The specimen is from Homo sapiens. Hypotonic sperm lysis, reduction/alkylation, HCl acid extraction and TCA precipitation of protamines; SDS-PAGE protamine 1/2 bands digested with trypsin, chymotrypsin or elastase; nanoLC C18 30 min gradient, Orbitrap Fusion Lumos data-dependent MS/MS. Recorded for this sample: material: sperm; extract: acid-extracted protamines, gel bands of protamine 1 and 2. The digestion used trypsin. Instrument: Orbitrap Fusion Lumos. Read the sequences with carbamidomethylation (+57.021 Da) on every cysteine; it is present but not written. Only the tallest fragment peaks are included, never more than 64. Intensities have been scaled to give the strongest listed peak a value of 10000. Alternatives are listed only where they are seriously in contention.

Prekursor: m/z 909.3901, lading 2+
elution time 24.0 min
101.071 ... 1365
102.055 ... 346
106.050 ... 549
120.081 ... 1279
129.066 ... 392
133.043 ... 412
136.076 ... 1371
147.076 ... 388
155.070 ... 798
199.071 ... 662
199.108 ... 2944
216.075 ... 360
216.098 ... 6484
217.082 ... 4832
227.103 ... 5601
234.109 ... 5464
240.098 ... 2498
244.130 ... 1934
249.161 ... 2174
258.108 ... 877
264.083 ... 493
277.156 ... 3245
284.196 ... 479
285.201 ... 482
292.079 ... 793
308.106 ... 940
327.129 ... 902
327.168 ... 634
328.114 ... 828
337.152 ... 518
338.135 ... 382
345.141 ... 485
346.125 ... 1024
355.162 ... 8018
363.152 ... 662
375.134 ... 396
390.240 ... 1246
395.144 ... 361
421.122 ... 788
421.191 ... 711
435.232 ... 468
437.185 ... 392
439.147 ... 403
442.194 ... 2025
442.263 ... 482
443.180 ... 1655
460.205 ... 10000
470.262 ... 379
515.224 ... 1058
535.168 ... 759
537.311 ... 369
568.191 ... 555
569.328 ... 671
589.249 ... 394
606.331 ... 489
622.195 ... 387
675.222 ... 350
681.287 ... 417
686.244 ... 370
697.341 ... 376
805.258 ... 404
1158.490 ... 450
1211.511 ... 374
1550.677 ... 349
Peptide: YLLFCMENSAEPEQS, 99%
Modifications: only the fixed ones
Elemental formula: C78H116N18O28S2
Theoretical neutral mass: 1816.7648 Da
Error: +0.5 ppm
Explained intensity: 83%
Bonds covered: 10 of 14
Source protein: Beta-lactoglobulin (LGB, P02754)
Position in protein: 118-132
Stretches of unproven order: Y1-L2, M6-S9
Fragment matches:
101.071 ... 1365 = Q immonium
102.055 ... 346 = E immonium
106.050 ... 549 = y1
120.081 ... 1279 = F immonium
129.066 ... 392 = ?
133.043 ... 412 = C(cam) immonium
136.076 ... 1371 = Y immonium
147.076 ... 388 = ?
155.070 ... 798 = ?
199.071 ... 662 = ?
199.108 ... 2944 = int. EP-28
216.075 ... 360 = ?
216.098 ... 6484 = y2-18
217.082 ... 4832 = y2-17
227.103 ... 5601 = int. EP
234.109 ... 5464 = y2
240.098 ... 2498 = int. EQ-18
244.130 ... 1934 = ?
249.161 ... 2174 = a2
258.108 ... 877 = int. EQ
264.083 ... 493 = int. CM-28
277.156 ... 3245 = b2
284.196 ... 479 = ?
285.201 ... 482 = ?
292.079 ... 793 = int. CM
308.106 ... 940 = int. FC
327.129 ... 902 = ?
327.168 ... 634 = ?
328.114 ... 828 = ?
337.152 ... 518 = int. PEQ-18
338.135 ... 382 = ?
345.141 ... 485 = y3-18
346.125 ... 1024 = y3-17
355.162 ... 8018 = int. PEQ
363.152 ... 662 = y3
375.134 ... 396 = int. MEN
390.240 ... 1246 = b3
395.144 ... 361 = ?
421.122 ... 788 = int. CME
421.191 ... 711 = int. LFC
435.232 ... 468 = ?
437.185 ... 392 = ?
439.147 ... 403 = int. FCM
442.194 ... 2025 = y4-18
442.263 ... 482 = ?
443.180 ... 1655 = y4-17
460.205 ... 10000 = y4
470.262 ... 379 = ?
515.224 ... 1058 = ?
535.168 ... 759 = int. CMEN
537.311 ... 369 = b4
568.191 ... 555 = int. FCME
569.328 ... 671 = ?
589.249 ... 394 = y5
606.331 ... 489 = ?
622.195 ... 387 = ?
675.222 ... 350 = ?
681.287 ... 417 = ?
686.244 ... 370 = ?
697.341 ... 376 = b5
805.258 ... 404 = ?
1158.490 ... 450 = b9
1211.511 ... 374 = ?
1550.677 ... 349 = ?